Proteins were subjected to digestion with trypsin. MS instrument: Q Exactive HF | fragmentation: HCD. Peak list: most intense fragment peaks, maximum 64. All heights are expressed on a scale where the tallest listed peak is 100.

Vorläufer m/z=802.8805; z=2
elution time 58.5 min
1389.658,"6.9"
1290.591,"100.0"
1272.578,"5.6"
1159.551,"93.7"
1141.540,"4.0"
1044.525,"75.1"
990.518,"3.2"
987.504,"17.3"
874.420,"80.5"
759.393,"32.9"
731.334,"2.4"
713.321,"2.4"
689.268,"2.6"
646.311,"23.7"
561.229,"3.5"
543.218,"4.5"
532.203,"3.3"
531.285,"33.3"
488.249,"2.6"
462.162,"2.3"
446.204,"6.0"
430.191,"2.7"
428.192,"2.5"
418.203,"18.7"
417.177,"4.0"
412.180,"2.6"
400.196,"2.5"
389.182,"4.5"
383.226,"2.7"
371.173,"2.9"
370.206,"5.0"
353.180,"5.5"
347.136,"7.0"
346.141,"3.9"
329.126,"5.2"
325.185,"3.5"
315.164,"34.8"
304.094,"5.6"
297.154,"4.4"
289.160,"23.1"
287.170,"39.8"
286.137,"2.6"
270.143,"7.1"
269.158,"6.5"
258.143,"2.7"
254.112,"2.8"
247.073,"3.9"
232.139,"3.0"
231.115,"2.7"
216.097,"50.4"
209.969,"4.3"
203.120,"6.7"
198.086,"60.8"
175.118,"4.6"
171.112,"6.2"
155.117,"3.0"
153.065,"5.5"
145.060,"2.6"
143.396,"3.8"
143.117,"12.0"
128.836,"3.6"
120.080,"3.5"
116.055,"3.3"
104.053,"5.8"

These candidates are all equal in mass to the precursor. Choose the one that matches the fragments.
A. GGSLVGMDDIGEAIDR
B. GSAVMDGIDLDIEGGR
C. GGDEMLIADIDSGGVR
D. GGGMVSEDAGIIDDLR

Answer: B

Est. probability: 99%
Marked peaks: y1 (175.118); y2 (232.139); y3 (289.160); y4 (418.203); y5 (531.285); y6 (646.311); y7 (759.393); y8 (874.420); y9 (987.504); y10 (1044.525); y11 (1159.551); y12 (1290.591); y13 (1389.658); b2 (145.060); b3 (216.097); b4 (315.164); b5 (446.204); b6 (561.229); b8 (731.334); y11-H2O (1141.540); y12-H2O (1272.578); b3-H2O (198.086); b4-H2O (297.154); b5-H2O (428.192); b6-H2O (543.218); b8-H2O (713.321); a4 (287.170); AV-CO internal (143.117); AV internal (171.112); VM-CO internal (203.120); VM internal (231.115); MD internal (247.073); SAV internal (258.143); DGI internal (286.137); MDG internal (304.094); VMD internal (346.141); SAVM internal (389.182); AVMD internal (417.177); immonium M (104.053)